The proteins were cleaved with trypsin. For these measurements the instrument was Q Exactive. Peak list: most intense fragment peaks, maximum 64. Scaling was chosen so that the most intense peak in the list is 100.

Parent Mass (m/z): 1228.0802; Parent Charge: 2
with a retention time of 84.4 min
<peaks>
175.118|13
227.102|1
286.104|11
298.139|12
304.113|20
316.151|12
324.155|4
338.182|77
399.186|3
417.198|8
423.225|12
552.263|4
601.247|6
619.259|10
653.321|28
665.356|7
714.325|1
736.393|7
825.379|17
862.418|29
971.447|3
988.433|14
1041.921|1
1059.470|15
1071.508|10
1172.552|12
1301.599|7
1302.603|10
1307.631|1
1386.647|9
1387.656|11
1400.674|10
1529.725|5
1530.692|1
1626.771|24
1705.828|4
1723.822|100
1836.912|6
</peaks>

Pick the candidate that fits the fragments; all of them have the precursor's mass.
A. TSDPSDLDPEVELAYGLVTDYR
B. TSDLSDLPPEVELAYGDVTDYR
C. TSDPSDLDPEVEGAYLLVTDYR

B = TSDLSDLPPEVELAYGDVTDYR.

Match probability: 99%
Assigned peaks:
175.12,y1
227.10,int PE
286.10,b3-H2O
298.14,int SDL-H2O
304.11,b3
316.15,int SDL
324.16,int PPE
338.18,y2
399.19,b4-H2O
417.20,b4
423.23,int DLPP
552.26,int PPEVE
601.25,b6-H2O
619.26,b6
653.32,y5
714.33,b7-H2O
825.38,y7
862.42,y15 2+
988.43,y8
1059.47,y9
1172.55,y10
1301.60,y11
1302.60,y11 13C
1400.67,y12
1529.73,y13
1626.77,y14
1705.83,y15-H2O
1723.82,y15
1836.91,y16